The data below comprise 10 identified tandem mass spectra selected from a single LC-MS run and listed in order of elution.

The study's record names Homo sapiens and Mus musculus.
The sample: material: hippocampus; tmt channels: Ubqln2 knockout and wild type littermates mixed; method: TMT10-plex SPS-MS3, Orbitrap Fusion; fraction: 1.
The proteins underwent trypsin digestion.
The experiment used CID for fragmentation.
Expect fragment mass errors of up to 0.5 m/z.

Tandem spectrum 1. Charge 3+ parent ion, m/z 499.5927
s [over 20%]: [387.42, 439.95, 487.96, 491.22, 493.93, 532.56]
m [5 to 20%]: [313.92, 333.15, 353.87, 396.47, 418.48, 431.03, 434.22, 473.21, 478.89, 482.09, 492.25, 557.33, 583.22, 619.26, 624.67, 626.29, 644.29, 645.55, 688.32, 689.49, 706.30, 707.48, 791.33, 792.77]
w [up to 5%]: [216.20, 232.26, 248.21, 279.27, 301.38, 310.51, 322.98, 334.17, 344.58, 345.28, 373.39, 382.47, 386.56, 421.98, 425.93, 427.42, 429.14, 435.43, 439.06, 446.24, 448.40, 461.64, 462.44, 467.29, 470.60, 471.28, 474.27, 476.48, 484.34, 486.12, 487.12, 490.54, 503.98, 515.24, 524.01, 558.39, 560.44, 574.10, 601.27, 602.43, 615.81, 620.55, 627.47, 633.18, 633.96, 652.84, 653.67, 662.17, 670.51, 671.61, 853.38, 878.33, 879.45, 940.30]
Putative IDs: {"(+229.16)-AAGQSFSQGTTGR": 0.99}
Explained intensity: 56%
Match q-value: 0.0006
Ion assignments:
- 333.15: y3
- 353.87: y7++
- 387.42: b6-H2O++
- 396.47: b6++
- 434.22: y4
- 439.95: b7++
- 473.21: y5-H2O
- 491.22: y5
- 492.25: y5 13C
- 493.93: precursor-H2O+++
- 532.56: b9++
- 557.33: b4
- 558.39: b4 13C
- 583.22: b10++
- 601.27: y6-H2O
- 619.26: y6
- 626.29: b5-H2O
- 627.47: b5-H2O 13C
- 644.29: b5
- 688.32: y7-H2O
- 706.30: y7
- 707.48: y7 13C
- 791.33: b6

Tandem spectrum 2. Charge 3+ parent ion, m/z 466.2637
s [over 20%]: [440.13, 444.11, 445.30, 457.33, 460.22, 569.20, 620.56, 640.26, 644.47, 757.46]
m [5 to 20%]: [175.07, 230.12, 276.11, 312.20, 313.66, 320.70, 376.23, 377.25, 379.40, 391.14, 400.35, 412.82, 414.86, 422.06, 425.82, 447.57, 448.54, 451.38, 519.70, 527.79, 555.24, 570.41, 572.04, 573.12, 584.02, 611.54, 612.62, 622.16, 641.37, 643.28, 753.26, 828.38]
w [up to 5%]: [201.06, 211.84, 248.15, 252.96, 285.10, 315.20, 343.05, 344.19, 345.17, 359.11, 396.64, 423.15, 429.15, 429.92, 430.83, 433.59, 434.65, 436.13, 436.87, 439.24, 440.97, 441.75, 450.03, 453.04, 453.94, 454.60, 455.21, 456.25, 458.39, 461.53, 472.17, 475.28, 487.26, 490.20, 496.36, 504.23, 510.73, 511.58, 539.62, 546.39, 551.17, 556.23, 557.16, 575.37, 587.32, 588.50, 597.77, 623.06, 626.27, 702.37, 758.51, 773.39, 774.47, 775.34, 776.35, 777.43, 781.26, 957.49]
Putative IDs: {"(+229.16)-ELTALAEQHR": 0.99}
Explained intensity: 43%
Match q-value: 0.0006
Ion assignments:
- 175.07: y1
- 312.20: y2
- 320.70: y5++
- 359.11: b1
- 377.25: y6++
- 379.40: b5++
- 414.86: b6++
- 440.13: y3
- 440.97: y3 13C
- 444.11: a2
- 460.22: precursor-H2O+++
- 472.17: b2
- 555.24: b3-H2O
- 556.23: b3-H2O 13C
- 569.20: y4
- 573.12: b3
- 640.26: y5
- 641.37: y5 13C
- 644.47: b4
- 753.26: y6
- 757.46: b5
- 758.51: b5 13C
- 828.38: b6
- 957.49: b7

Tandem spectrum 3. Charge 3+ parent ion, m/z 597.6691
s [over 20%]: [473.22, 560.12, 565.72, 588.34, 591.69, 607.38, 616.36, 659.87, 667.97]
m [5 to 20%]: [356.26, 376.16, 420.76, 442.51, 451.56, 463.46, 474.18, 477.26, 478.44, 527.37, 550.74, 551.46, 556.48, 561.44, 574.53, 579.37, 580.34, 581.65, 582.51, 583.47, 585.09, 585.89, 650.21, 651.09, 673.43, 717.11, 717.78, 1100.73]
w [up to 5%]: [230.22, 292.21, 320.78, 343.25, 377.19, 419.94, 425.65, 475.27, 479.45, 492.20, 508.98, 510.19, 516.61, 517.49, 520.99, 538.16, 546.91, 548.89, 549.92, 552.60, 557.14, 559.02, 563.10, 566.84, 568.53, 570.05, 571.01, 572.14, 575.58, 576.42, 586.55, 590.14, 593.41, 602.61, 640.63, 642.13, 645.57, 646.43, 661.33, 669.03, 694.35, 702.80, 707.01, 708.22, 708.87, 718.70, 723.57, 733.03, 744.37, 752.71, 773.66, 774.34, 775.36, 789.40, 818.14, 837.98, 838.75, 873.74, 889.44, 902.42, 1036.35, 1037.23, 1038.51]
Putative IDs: {"(+229.16)-GSAQESLDTISPK(+229.16)": 0.99}
Explained intensity: 51%
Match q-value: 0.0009
Ion assignments:
- 376.16: y1
- 377.19: y1 13C
- 442.51: b7-H2O++
- 473.22: y2
- 474.18: y2 13C
- 550.74: b9-H2O++
- 560.12: y3 or b9++
- 591.69: precursor-H2O+++
- 607.38: b10-H2O++
- 616.36: b10++
- 651.09: b11-H2O++
- 659.87: b11++
- 673.43: y4
- 774.34: y5
- 775.36: y5 13C
- 789.40: b6
- 889.44: y6
- 902.42: b7

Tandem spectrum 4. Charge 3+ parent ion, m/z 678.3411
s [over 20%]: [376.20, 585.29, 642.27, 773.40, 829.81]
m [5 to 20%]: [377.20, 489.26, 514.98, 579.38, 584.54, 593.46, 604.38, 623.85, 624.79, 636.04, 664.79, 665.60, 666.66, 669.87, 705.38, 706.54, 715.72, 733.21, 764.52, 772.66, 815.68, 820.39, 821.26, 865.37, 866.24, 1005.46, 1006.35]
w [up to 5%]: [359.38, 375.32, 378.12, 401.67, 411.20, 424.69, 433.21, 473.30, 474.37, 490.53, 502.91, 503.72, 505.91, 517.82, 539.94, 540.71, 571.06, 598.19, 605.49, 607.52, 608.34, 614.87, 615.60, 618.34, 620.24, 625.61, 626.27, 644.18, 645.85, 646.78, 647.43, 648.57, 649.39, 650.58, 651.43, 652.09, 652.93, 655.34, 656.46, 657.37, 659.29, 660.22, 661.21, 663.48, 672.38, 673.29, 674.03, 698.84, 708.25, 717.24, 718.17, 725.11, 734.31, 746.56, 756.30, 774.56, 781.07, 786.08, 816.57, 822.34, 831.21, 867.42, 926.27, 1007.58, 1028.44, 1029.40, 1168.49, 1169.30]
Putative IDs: {"(+229.16)-ETC(+57.02)LSGQYC(+57.02)TDIK(+229.16)": 0.99}
Explained intensity: 55%
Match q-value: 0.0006
Ion assignments:
- 376.20: y1
- 377.20: y1 13C
- 489.26: y2
- 514.98: y6++
- 584.54: b8++
- 604.38: y3
- 605.49: y3 13C
- 642.27: y9-H2O++ or y9-NH3++
- 664.79: b9++
- 705.38: y4
- 715.72: b10++
- 772.66: b11++
- 820.39: b5
- 829.81: b12++
- 865.37: y5
- 1005.46: b7
- 1006.35: b7 13C
- 1168.49: b8

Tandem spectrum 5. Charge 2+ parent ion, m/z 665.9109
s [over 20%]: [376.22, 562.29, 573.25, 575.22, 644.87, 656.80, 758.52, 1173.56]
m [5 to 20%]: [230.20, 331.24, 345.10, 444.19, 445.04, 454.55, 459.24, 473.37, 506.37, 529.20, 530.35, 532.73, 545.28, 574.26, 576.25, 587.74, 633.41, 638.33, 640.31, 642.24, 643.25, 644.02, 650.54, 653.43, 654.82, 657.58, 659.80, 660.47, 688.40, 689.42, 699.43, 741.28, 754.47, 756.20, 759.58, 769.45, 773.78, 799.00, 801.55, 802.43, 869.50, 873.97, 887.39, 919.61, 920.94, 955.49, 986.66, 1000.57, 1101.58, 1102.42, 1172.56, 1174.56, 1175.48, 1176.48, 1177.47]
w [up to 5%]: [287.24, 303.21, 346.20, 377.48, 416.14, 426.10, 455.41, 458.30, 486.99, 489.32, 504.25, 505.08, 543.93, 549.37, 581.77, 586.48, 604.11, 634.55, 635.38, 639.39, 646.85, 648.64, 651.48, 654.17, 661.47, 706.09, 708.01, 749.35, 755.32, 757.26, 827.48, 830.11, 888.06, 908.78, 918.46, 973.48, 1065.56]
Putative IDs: {"(+229.16)-TLEPVWK(+229.16)": 0.98}
Explained intensity: 39%
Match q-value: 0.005
Ion assignments:
- 303.21: a1
- 331.24: b1
- 376.22: y1
- 444.19: b2
- 445.04: b2 13C
- 545.28: a3 or y2-NH3
- 562.29: y2
- 573.25: b3
- 574.26: b3 13C
- 643.25: y3-H2O
- 656.80: precursor-H2O++
- 758.52: y4
- 759.58: y4 13C
- 769.45: b5
- 869.50: y5-H2O
- 887.39: y5
- 955.49: b6
- 1000.57: y6

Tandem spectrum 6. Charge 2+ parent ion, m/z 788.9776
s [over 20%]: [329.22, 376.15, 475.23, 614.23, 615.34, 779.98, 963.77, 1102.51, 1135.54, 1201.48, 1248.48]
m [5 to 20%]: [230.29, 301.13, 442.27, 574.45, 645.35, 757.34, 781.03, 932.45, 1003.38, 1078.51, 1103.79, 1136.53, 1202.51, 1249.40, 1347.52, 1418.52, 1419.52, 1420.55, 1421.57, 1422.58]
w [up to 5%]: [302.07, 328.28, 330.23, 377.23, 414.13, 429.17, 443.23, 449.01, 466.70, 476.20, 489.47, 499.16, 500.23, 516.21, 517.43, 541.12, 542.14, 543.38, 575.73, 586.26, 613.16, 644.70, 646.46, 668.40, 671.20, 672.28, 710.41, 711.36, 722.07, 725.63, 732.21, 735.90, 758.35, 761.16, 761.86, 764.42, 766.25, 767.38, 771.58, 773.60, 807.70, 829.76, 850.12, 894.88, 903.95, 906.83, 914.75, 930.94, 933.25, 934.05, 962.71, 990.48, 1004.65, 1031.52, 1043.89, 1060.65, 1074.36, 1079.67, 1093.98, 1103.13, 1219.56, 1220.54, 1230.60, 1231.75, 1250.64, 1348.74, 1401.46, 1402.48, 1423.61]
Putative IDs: {"(+229.16)-VIGDGNFAVVK(+229.16)": 0.99}
Explained intensity: 60%
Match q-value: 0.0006
Ion assignments:
- 301.13: a1
- 329.22: b1
- 376.15: y1
- 377.23: y1 13C
- 442.27: b2
- 443.23: b2 13C
- 475.23: y2
- 476.20: y2 13C
- 499.16: b3
- 500.23: b3 13C
- 574.45: y3
- 614.23: b4
- 615.34: b4 13C
- 645.35: y4
- 646.46: y4 13C
- 671.20: b5
- 757.34: a6
- 779.98: precursor-H2O++
- 932.45: b7
- 933.25: b7 13C
- 1003.38: b8
- 1060.65: y8-H2O
- 1078.51: y8
- 1079.67: y8 13C
- 1102.51: b9
- 1135.54: y9
- 1136.53: y9 13C
- 1201.48: b10
- 1202.51: b10 13C
- 1248.48: y10
- 1249.40: y10 13C

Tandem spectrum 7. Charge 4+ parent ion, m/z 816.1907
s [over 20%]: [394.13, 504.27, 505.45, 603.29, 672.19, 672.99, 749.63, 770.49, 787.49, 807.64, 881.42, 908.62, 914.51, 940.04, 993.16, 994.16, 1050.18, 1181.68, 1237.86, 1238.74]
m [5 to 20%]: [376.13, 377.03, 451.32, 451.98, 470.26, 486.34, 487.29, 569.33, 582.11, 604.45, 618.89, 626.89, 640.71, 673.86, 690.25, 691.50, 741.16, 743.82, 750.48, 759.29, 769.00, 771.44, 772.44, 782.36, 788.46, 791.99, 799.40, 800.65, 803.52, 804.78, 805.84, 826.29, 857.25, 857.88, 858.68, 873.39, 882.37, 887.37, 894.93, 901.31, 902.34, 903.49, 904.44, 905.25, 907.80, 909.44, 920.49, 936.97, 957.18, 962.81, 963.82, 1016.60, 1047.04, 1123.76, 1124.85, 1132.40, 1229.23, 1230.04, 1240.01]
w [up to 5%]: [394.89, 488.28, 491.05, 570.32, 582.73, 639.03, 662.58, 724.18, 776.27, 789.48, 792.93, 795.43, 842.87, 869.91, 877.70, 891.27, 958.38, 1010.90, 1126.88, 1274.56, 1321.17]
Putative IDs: {"(+229.16)-LAPASTMASQRPVSSTGINFDNPSVQK(+229.16)": 0.99}
Explained intensity: 35%
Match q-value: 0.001
Ion assignments:
- 376.13: y1
- 394.13: y5++
- 451.32: y6++ or b7++
- 486.34: y2-H2O
- 504.27: y2
- 505.45: y2 13C
- 603.29: y3
- 604.45: y3 13C
- 672.19: b11++ or y4-H2O
- 690.25: y4
- 770.49: b13++ or b6
- 787.49: y5
- 788.46: y5 13C
- 857.88: b15++
- 901.31: y6 or b7
- 907.80: b16++
- 936.97: b17++
- 993.16: b18++
- 1016.60: y7
- 1050.18: b19++
- 1123.76: b20++
- 1229.23: b22-H2O++
- 1237.86: b22++ or y21-H2O++

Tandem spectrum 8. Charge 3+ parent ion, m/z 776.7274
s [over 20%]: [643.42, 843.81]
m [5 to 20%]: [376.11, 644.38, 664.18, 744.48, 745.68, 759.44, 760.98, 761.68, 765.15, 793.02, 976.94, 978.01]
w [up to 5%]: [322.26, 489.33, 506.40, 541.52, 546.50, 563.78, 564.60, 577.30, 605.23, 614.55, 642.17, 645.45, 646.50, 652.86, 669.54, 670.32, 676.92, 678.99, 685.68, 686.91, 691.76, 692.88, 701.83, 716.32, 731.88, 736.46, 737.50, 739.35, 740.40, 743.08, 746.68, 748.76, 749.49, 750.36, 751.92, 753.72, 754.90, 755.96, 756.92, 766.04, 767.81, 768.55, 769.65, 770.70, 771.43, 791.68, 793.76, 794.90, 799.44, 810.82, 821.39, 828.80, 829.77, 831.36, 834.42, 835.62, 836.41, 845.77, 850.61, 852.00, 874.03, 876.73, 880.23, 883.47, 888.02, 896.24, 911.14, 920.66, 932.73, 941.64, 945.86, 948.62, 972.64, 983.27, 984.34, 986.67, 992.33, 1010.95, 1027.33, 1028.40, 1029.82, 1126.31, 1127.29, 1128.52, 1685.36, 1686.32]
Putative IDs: {"(+229.16)-SC(+57.02)NC(+57.02)EFVTEDLTPGLK(+229.16)": 0.90}
Explained intensity: 46%
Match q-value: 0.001
Ion assignments:
- 489.33: y2
- 546.50: y3
- 614.55: b8++
- 643.42: y4
- 644.38: y4 13C
- 736.46: b10++
- 744.48: y5
- 793.02: b11++
- 834.42: b12-H2O++
- 843.81: b12++
- 976.94: b15++
- 1126.31: b7

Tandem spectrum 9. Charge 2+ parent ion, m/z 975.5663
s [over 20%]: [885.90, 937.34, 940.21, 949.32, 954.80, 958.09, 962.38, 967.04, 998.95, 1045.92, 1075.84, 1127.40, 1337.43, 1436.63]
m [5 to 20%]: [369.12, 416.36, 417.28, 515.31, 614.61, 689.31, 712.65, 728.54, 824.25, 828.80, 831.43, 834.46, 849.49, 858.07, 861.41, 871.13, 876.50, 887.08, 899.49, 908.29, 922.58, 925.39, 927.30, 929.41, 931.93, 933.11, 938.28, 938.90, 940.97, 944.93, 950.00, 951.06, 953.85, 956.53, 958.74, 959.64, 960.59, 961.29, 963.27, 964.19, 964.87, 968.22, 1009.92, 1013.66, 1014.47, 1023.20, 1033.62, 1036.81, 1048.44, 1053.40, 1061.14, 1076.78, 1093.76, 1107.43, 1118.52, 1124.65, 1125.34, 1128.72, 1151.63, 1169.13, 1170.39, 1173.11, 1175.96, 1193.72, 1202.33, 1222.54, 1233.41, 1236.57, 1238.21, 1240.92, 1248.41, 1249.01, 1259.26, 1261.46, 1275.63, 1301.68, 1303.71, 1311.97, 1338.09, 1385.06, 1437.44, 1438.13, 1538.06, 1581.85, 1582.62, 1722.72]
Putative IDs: {"(+229.16)-SVVVNGIDLLENVPPR": 0.90}
Explained intensity: 12%
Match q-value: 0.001
Ion assignments:
- 369.12: y3
- 416.36: b2
- 515.31: b3
- 728.54: b5
- 937.34: y8
- 938.28: y8 13C
- 967.04: precursor-H2O++
- 1013.66: b8
- 1014.47: b8 13C
- 1222.54: y11
- 1581.85: b13

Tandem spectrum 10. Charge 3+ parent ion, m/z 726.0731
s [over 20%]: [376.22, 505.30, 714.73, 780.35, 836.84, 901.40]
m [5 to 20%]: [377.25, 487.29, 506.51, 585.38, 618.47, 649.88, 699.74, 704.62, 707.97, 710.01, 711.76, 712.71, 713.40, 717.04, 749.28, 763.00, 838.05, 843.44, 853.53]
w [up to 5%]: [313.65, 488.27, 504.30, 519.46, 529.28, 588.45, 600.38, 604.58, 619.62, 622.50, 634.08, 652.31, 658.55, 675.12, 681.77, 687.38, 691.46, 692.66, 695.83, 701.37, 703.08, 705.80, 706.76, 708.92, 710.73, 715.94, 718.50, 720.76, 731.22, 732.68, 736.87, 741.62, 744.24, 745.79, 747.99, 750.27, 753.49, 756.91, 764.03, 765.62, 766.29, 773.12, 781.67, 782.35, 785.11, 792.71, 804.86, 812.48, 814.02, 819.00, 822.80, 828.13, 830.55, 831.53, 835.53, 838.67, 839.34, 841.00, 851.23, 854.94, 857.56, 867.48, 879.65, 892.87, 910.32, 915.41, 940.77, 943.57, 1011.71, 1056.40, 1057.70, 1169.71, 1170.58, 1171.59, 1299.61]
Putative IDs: {"(+229.16)-VSQNGDILIEEMIEK(+229.16)": 0.90}
Explained intensity: 54%
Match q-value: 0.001
Ion assignments:
- 376.22: y1
- 377.25: y1 13C
- 505.30: y2
- 585.38: b9++
- 618.47: y3
- 619.62: y3 13C
- 649.88: b10++
- 714.73: b11++
- 780.35: b12++
- 836.84: b13++
- 901.40: b14++
- 943.57: b7
- 1169.71: b9
- 1170.58: b9 13C